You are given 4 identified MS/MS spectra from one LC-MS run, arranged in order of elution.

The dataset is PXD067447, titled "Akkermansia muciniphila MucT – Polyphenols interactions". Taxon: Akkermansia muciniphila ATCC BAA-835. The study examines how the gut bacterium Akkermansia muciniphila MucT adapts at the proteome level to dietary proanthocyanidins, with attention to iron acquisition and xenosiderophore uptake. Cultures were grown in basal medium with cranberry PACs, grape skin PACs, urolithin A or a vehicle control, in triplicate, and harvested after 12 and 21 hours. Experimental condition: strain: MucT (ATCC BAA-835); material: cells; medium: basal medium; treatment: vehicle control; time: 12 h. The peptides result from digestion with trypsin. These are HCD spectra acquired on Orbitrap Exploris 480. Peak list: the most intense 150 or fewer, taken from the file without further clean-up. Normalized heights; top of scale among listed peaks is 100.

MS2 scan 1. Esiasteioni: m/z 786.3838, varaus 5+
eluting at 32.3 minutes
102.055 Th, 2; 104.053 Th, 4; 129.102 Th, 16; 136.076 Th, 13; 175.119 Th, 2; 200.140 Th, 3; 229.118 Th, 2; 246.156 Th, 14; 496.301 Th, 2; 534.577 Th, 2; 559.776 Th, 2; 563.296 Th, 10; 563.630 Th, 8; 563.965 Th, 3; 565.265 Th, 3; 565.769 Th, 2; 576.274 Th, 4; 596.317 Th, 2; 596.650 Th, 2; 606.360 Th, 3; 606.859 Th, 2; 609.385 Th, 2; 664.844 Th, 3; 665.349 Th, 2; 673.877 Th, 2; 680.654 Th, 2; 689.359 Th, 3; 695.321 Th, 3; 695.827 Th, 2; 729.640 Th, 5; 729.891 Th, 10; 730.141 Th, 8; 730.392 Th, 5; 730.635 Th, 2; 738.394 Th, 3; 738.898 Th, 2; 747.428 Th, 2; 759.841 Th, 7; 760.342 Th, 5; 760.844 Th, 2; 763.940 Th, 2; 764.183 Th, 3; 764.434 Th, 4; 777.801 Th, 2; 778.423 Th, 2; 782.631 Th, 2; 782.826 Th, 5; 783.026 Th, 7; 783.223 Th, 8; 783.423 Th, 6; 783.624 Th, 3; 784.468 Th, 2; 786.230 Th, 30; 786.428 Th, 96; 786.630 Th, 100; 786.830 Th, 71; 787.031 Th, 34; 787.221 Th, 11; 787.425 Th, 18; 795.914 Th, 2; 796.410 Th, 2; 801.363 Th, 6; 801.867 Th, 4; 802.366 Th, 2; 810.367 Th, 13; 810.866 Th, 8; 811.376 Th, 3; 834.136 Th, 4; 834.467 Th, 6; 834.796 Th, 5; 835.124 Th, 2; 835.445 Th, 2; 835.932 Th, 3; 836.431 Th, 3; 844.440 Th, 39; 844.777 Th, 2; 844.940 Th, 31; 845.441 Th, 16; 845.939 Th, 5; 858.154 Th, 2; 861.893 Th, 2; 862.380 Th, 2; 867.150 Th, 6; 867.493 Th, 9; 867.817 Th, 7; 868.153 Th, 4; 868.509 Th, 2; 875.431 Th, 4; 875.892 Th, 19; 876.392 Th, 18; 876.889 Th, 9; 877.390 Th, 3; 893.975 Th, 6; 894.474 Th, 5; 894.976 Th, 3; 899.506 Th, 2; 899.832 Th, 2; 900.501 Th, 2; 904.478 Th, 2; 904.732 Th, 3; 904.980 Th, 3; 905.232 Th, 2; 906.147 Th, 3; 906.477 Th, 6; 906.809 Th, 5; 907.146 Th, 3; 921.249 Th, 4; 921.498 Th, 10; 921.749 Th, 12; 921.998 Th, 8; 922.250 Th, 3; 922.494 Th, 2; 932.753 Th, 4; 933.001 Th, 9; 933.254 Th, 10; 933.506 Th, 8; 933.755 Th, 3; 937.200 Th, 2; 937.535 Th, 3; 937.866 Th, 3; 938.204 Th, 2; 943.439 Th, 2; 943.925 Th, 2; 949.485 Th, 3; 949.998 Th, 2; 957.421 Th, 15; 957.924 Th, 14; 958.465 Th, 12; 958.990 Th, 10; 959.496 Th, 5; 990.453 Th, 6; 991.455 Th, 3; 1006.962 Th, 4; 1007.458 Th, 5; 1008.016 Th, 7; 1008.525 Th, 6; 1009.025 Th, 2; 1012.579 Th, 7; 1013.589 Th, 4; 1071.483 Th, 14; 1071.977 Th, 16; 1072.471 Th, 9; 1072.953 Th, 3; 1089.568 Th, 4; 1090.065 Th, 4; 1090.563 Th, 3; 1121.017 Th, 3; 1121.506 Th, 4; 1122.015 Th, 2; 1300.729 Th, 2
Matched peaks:
- 175.119: y1 +R
- 246.156: y2 +A
- 496.301: y4 +LH
- 609.385: y5 +L
- 868.509: y7 +MK
- 673.877: y12^2+
- 738.394: y13^2+ +E
- 795.914: y14^2+ +D
- 844.440: y15^2+ +P
- 563.296: y15^3+
- 893.975: y16^2+ +V
- 596.317: y16^3+
- 1008.016: y18^2+ +VE
- 1089.568: y19^2+ +Y
- 565.265: b9^2+
- 695.321: b11^2+ +PY
- 759.841: b12^2+ +E
- 810.367: b13^2+ +T
- 875.892: b14^2+ +M
- 957.421: b15^2+ +Y
- 1006.962: b16^2+ +V
- 1071.483: b17^2+ +E
- 1121.017: b18^2+ +V
- 729.891: y13-17^2+
- 835.445: y15-18^2+
- 835.932: y15-17^2+
- 949.485: y17-18^2+
- 801.363: b13-18^2+
- 229.118: VE internal
- 102.055: imm(E)
- 104.053: imm(M)
- 136.076: imm(Y)
- 563.630: y15^3+ iso1
- 563.965: y15^3+ iso2
- 565.769: b9^2+ iso1
- 596.650: y16^3+ iso1
- 695.827: b11^2+ iso1
- 730.392: y13-17^2+ iso1
- 738.898: y13^2+ iso1
- 760.342: b12^2+ iso1
- 760.844: b12^2+ iso2
- 796.410: y14^2+ iso1
- 801.867: b13-18^2+ iso1
- 802.366: b13-18^2+ iso2
- 810.866: b13^2+ iso1
- 836.431: y15-17^2+ iso1
- 844.940: y15^2+ iso1
- 845.441: y15^2+ iso2
- 845.939: y15^2+ iso3
- 876.392: b14^2+ iso1
- 876.889: b14^2+ iso2
- 877.390: b14^2+ iso3
- 894.474: y16^2+ iso1
- 894.976: y16^2+ iso2
- 957.924: b15^2+ iso1
- 1007.458: b16^2+ iso1
- 1008.525: y18^2+ iso1
- 1009.025: y18^2+ iso2
- 1071.977: b17^2+ iso1
- 1072.471: b17^2+ iso2
- 1090.065: y19^2+ iso1
- 1090.563: y19^2+ iso2
Match: RDENDRLTEPYETMYVEVPDEHANGVMKLLHAR (prob. 99%)
Theoretical neutral mass: 3926.8680 Da
Intensity explained: 38%
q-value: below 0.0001
Source protein: Large ribosomal subunit assembly factor BipA (bipA, B2UQ24)
Residues: 395-427

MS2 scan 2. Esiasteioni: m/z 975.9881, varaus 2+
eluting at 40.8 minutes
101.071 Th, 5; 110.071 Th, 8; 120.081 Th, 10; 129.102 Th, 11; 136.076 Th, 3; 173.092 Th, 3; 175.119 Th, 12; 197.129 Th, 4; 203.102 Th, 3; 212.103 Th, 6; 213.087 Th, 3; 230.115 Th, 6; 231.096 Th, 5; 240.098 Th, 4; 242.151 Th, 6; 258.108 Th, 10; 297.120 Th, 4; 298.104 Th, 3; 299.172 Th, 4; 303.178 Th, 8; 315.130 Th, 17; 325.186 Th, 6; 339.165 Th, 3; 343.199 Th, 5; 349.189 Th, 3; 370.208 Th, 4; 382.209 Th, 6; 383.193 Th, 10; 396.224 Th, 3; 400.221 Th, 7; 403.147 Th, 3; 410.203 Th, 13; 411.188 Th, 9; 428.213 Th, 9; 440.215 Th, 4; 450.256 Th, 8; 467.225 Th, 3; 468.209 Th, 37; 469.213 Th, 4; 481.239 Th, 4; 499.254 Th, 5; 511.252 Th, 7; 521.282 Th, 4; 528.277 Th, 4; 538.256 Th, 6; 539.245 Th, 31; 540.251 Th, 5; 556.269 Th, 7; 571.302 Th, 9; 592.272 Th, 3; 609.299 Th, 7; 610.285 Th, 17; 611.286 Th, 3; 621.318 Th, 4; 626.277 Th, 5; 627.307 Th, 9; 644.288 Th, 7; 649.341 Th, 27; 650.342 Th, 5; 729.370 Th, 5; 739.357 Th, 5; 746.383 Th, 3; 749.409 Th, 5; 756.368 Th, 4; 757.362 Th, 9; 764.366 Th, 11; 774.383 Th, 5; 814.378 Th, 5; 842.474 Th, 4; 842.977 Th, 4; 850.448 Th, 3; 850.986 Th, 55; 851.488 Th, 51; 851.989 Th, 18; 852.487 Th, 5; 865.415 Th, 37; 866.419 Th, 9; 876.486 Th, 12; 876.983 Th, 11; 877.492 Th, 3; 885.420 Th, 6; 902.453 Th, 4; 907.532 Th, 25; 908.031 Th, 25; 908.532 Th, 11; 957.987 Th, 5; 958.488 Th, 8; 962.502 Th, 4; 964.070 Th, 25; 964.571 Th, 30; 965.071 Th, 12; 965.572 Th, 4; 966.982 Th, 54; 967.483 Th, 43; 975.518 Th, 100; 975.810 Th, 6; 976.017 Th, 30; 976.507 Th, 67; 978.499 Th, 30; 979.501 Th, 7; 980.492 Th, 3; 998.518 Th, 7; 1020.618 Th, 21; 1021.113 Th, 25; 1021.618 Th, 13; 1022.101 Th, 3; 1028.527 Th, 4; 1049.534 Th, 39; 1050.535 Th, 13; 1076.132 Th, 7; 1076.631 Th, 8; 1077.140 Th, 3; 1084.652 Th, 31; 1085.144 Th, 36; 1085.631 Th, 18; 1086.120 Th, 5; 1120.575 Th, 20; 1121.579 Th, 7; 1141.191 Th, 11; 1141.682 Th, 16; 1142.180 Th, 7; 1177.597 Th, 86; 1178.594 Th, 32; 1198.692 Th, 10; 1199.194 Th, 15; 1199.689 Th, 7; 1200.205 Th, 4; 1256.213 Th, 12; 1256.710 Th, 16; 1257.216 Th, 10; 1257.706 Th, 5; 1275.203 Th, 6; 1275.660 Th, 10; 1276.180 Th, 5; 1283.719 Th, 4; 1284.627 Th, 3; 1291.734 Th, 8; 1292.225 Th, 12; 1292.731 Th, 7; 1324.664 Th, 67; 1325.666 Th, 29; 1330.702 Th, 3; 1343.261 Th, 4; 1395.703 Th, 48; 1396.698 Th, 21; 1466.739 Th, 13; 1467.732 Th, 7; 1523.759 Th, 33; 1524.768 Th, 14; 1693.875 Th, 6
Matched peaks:
- 175.119: y1 +R
- 303.178: y3 +GA
- 521.282: y5 +AF
- 649.341: y6 +Q
- 764.366: y7 +D
- 865.415: y8 +T
- 978.499: y9 +I
- 1049.534: y10 +A
- 1120.575: y11 +A
- 1177.597: y12 +G
- 1324.664: y13 +F
- 1395.703: y14 +A
- 1466.739: y15 +A
- 1523.759: y16 +G
- 1693.875: y18 +GL
- 258.108: b2 +QE
- 315.130: b3 +G
- 428.213: b4 +L
- 556.269: b6 +GA
- 627.307: b7 +A
- 774.383: b8 +F
- 240.098: b2-18
- 297.120: b3-18
- 298.104: b3-17
- 410.203: b4-18
- 411.188: b4-17
- 467.225: b5-18
- 468.209: b5-17
- 538.256: b6-18
- 539.245: b6-17
- 609.299: b7-18
- 610.285: b7-17
- 756.368: b8-18
- 814.378: b9-17
- 1284.627: b14-18
- 101.071: a1
- 230.115: a2
- 400.221: a4
- 528.277: a6
- 746.383: a8
- 966.982: precursor-18^2+
- 242.151: LGA internal
- 299.172: GLGA internal
- 120.081: imm(F)
- 469.213: b5-17 iso1
- 540.251: b6-17 iso1
- 611.286: b7-17 iso1
- 650.342: y6 iso1
- 866.419: y8 iso1
- 967.483: precursor-18^2+ iso1
- 979.501: y9 iso1
- 1050.535: y10 iso1
- 1121.579: y11 iso1
- 1178.594: y12 iso1
- 1325.666: y13 iso1
- 1396.698: y14 iso1
- 1467.732: y15 iso1
- 1524.768: y16 iso1
Match: QEGLGAAFGAAITDQAFGAR (prob. 99%)
Theoretical neutral mass: 1949.9595 Da
Intensity explained: 47%
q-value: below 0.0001
Source protein: Protein-export membrane protein SecG (Amuc_0746, B2UQ47)
Residues: 38-57

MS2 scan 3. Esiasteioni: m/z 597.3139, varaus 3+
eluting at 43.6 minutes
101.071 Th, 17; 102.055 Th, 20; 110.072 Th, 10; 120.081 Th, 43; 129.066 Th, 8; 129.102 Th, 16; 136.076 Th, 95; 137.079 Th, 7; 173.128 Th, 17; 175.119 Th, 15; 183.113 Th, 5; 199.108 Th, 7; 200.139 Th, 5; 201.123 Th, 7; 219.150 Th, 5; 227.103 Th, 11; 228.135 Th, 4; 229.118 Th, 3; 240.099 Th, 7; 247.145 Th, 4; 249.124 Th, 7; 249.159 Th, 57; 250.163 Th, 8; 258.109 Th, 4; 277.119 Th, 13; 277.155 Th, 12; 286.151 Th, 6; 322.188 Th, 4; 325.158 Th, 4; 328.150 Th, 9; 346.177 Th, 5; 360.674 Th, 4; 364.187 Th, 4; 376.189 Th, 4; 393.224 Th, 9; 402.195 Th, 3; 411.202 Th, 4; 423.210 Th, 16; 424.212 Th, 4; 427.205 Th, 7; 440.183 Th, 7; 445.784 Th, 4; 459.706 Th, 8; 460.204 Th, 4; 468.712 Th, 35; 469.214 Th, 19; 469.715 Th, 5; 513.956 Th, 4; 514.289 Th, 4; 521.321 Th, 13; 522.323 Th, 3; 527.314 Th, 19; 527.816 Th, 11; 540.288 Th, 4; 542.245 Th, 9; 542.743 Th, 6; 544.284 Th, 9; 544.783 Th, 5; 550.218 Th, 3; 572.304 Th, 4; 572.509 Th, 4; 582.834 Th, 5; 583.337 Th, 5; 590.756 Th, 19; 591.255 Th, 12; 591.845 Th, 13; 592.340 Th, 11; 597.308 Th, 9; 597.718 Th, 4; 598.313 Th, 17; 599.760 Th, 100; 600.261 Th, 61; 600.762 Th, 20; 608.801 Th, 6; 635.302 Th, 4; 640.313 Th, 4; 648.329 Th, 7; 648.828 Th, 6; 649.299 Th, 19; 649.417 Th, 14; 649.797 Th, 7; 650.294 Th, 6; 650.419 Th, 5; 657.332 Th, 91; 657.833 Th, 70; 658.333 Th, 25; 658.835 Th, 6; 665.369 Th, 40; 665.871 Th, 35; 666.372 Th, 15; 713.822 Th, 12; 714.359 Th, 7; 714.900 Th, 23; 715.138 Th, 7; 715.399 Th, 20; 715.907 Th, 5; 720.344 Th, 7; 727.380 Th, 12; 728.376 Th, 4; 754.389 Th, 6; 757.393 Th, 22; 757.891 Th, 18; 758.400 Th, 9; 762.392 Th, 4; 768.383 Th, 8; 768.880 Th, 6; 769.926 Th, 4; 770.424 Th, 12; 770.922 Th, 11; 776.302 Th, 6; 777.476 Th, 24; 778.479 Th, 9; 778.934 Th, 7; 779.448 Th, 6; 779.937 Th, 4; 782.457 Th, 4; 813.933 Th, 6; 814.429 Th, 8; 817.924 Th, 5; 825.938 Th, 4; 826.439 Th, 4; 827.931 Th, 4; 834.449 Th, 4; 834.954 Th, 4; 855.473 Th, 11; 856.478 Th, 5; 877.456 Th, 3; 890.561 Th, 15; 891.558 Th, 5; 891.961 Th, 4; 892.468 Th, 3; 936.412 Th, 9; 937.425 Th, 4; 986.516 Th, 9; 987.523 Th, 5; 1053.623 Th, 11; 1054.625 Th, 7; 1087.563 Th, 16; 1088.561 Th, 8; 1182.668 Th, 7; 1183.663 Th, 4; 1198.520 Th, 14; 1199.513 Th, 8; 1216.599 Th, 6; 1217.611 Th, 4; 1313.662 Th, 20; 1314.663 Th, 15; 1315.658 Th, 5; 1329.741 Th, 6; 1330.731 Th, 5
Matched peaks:
- 175.119: y1 +R
- 727.380: y5
- 855.473: y6 +K
- 986.516: y7 +M
- 1087.563: y8 +T
- 544.284: y8^2+
- 1216.599: y9 +E
- 608.801: y9^2+
- 1313.662: y10 +P
- 657.332: y10^2+
- 757.393: y12^2+ +SL
- 813.933: y13^2+ +L
- 277.155: b2 +YL
- 364.187: b3 +S
- 648.329: y10-18^2+
- 346.177: b3-18
- 249.159: a2
- 597.308: precursor^3+
- 328.150: PET internal
- 440.183: EYF internal
- 102.055: imm(E)
- 120.081: imm(F)
- 136.076: imm(Y)
- 137.079: imm(Y) iso1
- 250.163: a2 iso1
- 544.783: y8^2+ iso1
- 648.828: y10-18^2+ iso1
- 657.833: y10^2+ iso1
- 658.333: y10^2+ iso2
- 658.835: y10^2+ iso3
- 757.891: y12^2+ iso1
- 758.400: y12^2+ iso2
- 814.429: y13^2+ iso1
- 856.478: y6 iso1
- 987.523: y7 iso1
- 1088.561: y8 iso1
- 1217.611: y9 iso1
- 1314.663: y10 iso1
- 1315.658: y10 iso2
Match: YLSLPETMKEYFLR (prob. 99%)
Theoretical neutral mass: 1788.9120 Da
Intensity explained: 38%
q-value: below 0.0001
Source protein: UDP-N-acetylmuramate (Amuc_0681, B2UPY3)
Residues: 90-103
Looks chimeric with: ERHPEATDFDVEQVFEYIQKKAFR [z=5] - b2 286.151, y2 322.188, y3 393.224, b3 423.210, y4 521.321, y5 649.417, b6 720.344, y6 777.476, y7 890.561, b8 936.412, y8 1053.623, y9 1182.668, b10 1198.520, y10 1329.741

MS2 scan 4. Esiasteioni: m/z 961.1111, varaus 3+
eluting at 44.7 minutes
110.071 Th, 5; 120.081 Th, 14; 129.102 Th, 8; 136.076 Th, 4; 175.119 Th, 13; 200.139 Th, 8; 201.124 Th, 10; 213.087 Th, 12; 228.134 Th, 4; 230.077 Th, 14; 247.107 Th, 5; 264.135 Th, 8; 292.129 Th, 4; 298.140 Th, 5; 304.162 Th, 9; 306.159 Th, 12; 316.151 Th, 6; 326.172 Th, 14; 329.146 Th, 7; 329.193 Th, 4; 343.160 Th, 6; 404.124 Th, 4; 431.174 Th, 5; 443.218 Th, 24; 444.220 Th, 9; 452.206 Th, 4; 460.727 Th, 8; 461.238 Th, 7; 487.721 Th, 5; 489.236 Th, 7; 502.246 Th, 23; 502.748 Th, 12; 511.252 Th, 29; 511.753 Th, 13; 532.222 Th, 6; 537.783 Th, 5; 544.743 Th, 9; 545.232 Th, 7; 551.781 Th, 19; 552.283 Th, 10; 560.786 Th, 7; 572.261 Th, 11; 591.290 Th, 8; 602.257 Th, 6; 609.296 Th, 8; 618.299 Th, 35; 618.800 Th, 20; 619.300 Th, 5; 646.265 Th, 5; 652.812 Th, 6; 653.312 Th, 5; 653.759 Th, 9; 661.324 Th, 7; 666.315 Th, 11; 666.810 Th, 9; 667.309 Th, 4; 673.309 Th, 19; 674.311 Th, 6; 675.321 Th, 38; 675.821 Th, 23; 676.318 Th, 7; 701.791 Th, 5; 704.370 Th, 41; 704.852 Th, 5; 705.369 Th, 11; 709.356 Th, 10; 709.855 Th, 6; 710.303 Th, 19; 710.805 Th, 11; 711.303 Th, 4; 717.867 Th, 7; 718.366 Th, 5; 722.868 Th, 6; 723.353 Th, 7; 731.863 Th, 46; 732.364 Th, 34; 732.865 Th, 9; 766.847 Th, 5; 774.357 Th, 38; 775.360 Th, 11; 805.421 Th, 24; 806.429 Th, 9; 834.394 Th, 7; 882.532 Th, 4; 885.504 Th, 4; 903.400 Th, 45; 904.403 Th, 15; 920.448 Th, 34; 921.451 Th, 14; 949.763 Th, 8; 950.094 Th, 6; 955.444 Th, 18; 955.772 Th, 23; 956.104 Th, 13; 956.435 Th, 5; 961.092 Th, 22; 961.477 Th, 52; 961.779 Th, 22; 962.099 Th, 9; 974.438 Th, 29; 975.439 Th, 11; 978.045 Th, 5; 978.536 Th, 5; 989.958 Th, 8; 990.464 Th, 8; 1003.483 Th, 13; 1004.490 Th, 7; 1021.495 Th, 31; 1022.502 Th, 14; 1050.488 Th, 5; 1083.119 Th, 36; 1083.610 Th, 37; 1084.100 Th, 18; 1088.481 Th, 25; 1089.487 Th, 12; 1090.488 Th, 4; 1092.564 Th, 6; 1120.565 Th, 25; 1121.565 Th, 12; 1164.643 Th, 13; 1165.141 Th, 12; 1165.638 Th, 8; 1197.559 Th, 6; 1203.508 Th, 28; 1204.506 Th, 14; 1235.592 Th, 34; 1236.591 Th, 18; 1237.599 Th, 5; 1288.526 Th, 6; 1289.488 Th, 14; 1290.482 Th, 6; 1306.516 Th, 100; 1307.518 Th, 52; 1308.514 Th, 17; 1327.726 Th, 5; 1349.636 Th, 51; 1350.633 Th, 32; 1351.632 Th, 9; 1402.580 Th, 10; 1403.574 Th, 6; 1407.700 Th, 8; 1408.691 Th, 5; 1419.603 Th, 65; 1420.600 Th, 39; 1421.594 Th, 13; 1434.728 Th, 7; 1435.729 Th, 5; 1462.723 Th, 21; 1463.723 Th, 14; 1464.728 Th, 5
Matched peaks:
- 175.119: y1 +R
- 306.159: y2 +M
- 443.218: y3 +H
- 572.261: y4 +E
- 673.309: y5 +T
- 774.357: y6 +T
- 903.400: y7 +E
- 452.206: y7^2+
- 974.438: y8 +A
- 487.721: y8^2+
- 1088.481: y9 +N
- 544.743: y9^2+
- 1203.508: y10 +D
- 602.257: y10^2+
- 1306.516: y11 +C
- 653.759: y11^2+
- 1419.603: y12 +I
- 710.303: y12^2+
- 766.847: y13^2+ +I
- 329.193: b3 +TAR
- 591.290: b5 +DF
- 704.370: b6 +L
- 805.421: b7 +T
- 920.448: b8 +D
- 460.727: b8^2+
- 1021.495: b9 +T
- 511.252: b9^2+
- 1120.565: b10 +V
- 560.786: b10^2+
- 1235.592: b11 +D
- 618.299: b11^2+
- 1349.636: b12 +N
- 675.321: b12^2+
- 1462.723: b13 +I
- 731.863: b13^2+
- 989.958: b18^2+
- 1289.488: y11-17
- 1402.580: y12-17
- 701.791: y12-17^2+
- 1003.483: b9-18
- 502.246: b9-18^2+
- 551.781: b10-18^2+
- 609.296: b11-18^2+
- 666.315: b12-18^2+
- 723.353: b13-17^2+
- 1092.564: a10
- 1434.728: a13
- 200.139: NI-28 internal
- 201.124: TV internal
- 228.134: NI internal
- 230.077: DN internal
- 298.140: DTV-18 internal
- 316.151: DTV internal
- 329.146: VDN internal
- 343.160: DNI internal
- 404.124: CDNA internal
- 110.071: imm(H)
- 120.081: imm(F)
- 444.220: y3 iso1
- 502.748: b9-18^2+ iso1
- 511.753: b9^2+ iso1
- 552.283: b10-18^2+ iso1
- 618.800: b11^2+ iso1
- 619.300: b11^2+ iso2
- 674.311: y5 iso1
- 675.821: b12^2+ iso1
- 676.318: b12^2+ iso2
- 705.369: b6 iso1
- 710.805: y12^2+ iso1
- 711.303: y12^2+ iso2
- 732.364: b13^2+ iso1
- 732.865: b13^2+ iso2
- 775.360: y6 iso1
- 806.429: b7 iso1
- 904.403: y7 iso1
- 921.451: b8 iso1
- 975.439: y8 iso1
- 990.464: b18^2+ iso1
- 1004.490: b9-18 iso1
- 1022.502: b9 iso1
- 1089.487: y9 iso1
- 1090.488: y9 iso2
- 1121.565: b10 iso1
- 1204.506: y10 iso1
- 1236.591: b11 iso1
- 1237.599: b11 iso2
- 1290.482: y11-17 iso1
- 1307.518: y11 iso1
- 1308.514: y11 iso2
- 1350.633: b12 iso1
- 1351.632: b12 iso2
- 1403.574: y12-17 iso1
- 1420.600: y12 iso1
- 1421.594: y12 iso2
- 1435.729: a13 iso1
- 1463.723: b13 iso1
- 1464.728: b13 iso2
Match: TARDFLTDTVDNIICDNAETTEHMR (prob. 99%)
Theoretical neutral mass: 2880.3018 Da
Intensity explained: 75%
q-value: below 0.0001
Source protein: Ribonuclease G (Amuc_0541, B2UP09)
Residues: 231-255